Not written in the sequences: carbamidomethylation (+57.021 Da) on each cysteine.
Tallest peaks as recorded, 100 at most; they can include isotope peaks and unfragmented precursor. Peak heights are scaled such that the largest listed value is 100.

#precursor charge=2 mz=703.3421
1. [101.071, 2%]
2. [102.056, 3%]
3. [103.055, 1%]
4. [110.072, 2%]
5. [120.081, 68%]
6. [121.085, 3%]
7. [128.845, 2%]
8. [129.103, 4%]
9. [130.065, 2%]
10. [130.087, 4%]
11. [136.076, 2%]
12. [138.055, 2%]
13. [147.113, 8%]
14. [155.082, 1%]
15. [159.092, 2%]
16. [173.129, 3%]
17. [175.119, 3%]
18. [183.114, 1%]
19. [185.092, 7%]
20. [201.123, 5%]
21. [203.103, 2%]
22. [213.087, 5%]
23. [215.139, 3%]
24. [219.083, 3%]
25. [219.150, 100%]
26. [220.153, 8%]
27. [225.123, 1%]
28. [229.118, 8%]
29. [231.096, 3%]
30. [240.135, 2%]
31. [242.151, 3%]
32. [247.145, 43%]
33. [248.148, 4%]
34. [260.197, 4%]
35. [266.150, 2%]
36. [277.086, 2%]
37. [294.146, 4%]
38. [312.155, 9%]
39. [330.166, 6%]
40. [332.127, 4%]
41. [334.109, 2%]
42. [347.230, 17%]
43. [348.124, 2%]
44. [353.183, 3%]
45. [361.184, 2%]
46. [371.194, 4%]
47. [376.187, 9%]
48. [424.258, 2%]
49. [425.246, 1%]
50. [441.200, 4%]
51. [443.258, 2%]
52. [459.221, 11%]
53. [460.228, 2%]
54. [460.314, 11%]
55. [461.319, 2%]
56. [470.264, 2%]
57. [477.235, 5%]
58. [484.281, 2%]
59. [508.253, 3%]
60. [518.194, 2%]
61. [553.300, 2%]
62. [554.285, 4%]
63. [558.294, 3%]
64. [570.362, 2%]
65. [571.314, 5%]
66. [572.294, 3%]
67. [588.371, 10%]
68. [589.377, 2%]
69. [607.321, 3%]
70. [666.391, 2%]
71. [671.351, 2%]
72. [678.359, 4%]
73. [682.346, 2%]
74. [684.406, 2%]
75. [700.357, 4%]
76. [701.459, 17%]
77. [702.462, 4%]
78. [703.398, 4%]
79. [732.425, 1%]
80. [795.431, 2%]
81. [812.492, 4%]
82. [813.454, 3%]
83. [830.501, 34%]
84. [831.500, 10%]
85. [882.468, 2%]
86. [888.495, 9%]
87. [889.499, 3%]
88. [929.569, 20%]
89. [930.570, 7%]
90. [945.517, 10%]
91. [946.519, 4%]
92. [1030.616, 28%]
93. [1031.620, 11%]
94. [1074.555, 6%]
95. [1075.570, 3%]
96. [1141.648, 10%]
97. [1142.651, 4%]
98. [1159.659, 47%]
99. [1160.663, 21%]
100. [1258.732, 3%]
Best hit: [Acetyl]-AAM[Oxidation]EGPLAVFGER (prob. 99%)
PTMs: acetylation on the N-terminus and oxidation on M3
Elemental formula: C61H96N16O20S
Theoretical neutral mass: 1404.6708 Da
Backbone bonds with an ion: 9 of 12
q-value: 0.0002
From protein: T-complex protein 1 subunit alpha (TCP1, Q5ZMG9)
Organism: Gallus gallus
Measured neutral mass: 1404.670 Da
Order taken from the database: A1-A2, P6-L7, G11-E12
Annotated peaks: 102.056 imm(E), 120.081 imm(F), 121.085 imm(F) iso1, 175.119 y1, 185.092 b2, 332.127 b3, 361.184 y3, 508.253 y4, 518.194 b5, 607.321 y5, 678.359 y6, 888.495 y8, 889.499 y8 iso1, 945.517 y9, 946.519 y9 iso1, 1074.555 y10
Likely co-fragmented peptide: FVETVELQISLK (2+, m/z 703.40): 147.113 y1, 247.145 b2, 260.197 y2, 347.230 y3, 376.187 b3, 460.314 y4, 477.235 b4, 588.371 y5, 701.459 y6, 830.501 y7, 929.569 y8, 1030.616 y9, 1159.659 y10, 1258.732 y11

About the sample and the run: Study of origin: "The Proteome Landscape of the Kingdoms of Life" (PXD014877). The proteins were cleaved with trypsin. Which instrument and fragmentation? Q Exactive and HCD.